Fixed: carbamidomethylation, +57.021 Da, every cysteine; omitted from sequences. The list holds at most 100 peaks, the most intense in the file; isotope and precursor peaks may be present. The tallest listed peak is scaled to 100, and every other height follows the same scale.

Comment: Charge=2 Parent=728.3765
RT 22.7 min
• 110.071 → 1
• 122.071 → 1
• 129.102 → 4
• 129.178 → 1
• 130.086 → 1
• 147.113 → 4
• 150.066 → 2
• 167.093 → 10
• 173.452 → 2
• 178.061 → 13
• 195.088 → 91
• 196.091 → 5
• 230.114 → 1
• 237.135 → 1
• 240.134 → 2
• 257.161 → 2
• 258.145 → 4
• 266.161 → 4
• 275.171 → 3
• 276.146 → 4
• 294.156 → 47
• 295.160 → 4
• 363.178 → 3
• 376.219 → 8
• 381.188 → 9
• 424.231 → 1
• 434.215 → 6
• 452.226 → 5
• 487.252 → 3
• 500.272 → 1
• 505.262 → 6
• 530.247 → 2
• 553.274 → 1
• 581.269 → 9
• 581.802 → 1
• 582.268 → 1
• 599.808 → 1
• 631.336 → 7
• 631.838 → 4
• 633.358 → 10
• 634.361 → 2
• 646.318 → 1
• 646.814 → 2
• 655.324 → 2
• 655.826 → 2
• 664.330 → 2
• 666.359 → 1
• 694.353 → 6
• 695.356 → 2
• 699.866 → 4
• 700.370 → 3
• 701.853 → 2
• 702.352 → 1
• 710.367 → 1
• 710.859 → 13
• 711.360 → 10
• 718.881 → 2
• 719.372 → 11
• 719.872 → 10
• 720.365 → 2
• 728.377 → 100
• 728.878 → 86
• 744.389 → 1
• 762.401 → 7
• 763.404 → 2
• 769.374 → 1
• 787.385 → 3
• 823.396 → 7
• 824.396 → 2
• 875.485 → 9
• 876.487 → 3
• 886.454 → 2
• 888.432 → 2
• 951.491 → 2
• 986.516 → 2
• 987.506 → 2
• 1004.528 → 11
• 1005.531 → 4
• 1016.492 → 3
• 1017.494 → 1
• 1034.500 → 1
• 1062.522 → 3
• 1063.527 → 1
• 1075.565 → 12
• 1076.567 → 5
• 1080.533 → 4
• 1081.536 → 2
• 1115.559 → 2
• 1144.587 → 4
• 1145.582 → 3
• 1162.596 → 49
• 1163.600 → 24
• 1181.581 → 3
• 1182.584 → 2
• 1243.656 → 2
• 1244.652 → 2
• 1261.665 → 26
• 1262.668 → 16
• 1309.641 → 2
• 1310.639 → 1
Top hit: GHVSAELEKETQK [firm, 99%]
Modified residues: none
Calculated monoisotopic mass: 1454.7365 Da
Bond coverage: 12 of 12
Neutral mass: 1454.738 Da
Assignments:
- y1, 147.11
- y2, 275.17
- y3, 376.22
- y4, 505.26
- y5, 633.36
- y6, 762.40
- y7, 875.49
- y8, 1004.53
- y9, 1075.57
- y10, 1162.60
- y10^2, 581.80
- y11, 1261.67
- y11^2, 631.34
- y12^2, 699.87
- b2, 195.09
- b3, 294.16
- b4, 381.19
- b5, 452.23
- b6, 581.27
- b7, 694.35
- b8, 823.40
- b9, 951.49
- b10, 1080.53
- b11, 1181.58
- b12, 1309.64
- b12^2, 655.32
- y1-18, 129.10
- y1-17, 130.09
- y2-18, 257.16
- y2-17, 258.15
- y4-18, 487.25
- y6-18, 744.39
- y8-18, 986.52
- y8-17, 987.51
- y10-18, 1144.59
- y11-18, 1243.66
- b3-18, 276.15
- b4-18, 363.18
- b5-18, 434.22
- b10-18, 1062.52
- b12-18^2, 646.32
- b12-17^2, 646.81
- a2, 167.09
- a3, 266.16
- a5, 424.23
- a6, 553.27
- a7, 666.36
- p-18^2, 719.37
- p^2, 728.38
- internal TQ, 230.11
- internal HV, 237.14
- internal ELEK, 500.27
- imm(H), 110.07
- b2 isotope, 196.09
- b3 isotope, 295.16
- b6 isotope, 582.27
- y11^2 isotope, 631.84
- y5 isotope, 634.36
- b12^2 isotope, 655.83
- b7 isotope, 695.36
- y12^2 isotope, 700.37
- p-18^2 isotope, 719.87
- p^2 isotope, 728.88
- y6 isotope, 763.40
- b8 isotope, 824.40
- y7 isotope, 876.49
- y8 isotope, 1005.53
- b10-18 isotope, 1063.53
- y9 isotope, 1076.57
- b10 isotope, 1081.54
- y10-18 isotope, 1145.58
- y10 isotope, 1163.60
- b11 isotope, 1182.58
- y11-18 isotope, 1244.65
- y11 isotope, 1262.67
- b12 isotope, 1310.64

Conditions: Organisms in this study: Sulfurospirillum multivorans and Sulfurospirillum cavolei NBRC 109482. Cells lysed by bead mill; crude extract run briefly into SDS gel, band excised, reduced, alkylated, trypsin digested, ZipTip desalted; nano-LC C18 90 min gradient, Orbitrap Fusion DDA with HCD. The protease used was trypsin. Instrument = Orbitrap Fusion; fragmentation = HCD.